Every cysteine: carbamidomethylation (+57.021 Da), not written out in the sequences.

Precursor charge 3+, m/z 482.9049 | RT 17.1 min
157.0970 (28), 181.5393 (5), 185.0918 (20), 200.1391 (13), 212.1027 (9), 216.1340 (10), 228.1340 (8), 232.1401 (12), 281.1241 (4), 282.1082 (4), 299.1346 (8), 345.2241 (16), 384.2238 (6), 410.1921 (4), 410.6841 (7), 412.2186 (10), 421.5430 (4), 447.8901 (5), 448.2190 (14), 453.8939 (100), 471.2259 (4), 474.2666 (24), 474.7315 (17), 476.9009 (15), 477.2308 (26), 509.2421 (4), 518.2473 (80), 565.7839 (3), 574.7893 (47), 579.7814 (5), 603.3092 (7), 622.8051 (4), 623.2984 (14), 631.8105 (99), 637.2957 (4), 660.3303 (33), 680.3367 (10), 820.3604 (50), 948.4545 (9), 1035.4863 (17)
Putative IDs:
* SPNLSKCGEELGR [99%]
Formula: C58H99N19O22S; Theoretical neutral mass: 1445.6933 Da; Precursor mass error: -0.3 ppm; Organism: Homo sapiens; Neutral mass: 1445.693 Da
Interpreted peaks:
y12+++ 453.8939
y11++ 631.8105
y9++ 518.2473
y7 820.3604
y10++ 574.7893
y6 660.3303
a2 157.0970
precursor-NH3+++ 477.2308
y4 474.2666
b2 185.0918
y9 1035.4863
y8++ 474.7315
y3 345.2241
precursor-H2O+++ 476.9009
y11-NH3++ 623.2984
internal-NL-CO 200.1391
y2 232.1401
internal-SK 216.1340
y12++ 680.3367
b4 412.2186
y8 948.4545
internal-PN 212.1027
internal-NL 228.1340
b3 299.1346
y7++ 410.6841
y5 603.3092
a4 384.2238
y9-H2O++ 509.2421
y11-H2O++ 622.8051
y11+++ 421.5430
b3-H2O 281.1241
b3-NH3 282.1082
y10-H2O++ 565.7839

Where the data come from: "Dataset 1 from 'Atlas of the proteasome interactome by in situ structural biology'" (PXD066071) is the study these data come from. The sample was taken from Homo sapiens. Recorded for this sample: treatment: in situ SDA crosslinking with UV; fraction: SEC fraction 10. Enzymatic digestion was performed using trypsin. For these measurements the instrument was Orbitrap Eclipse.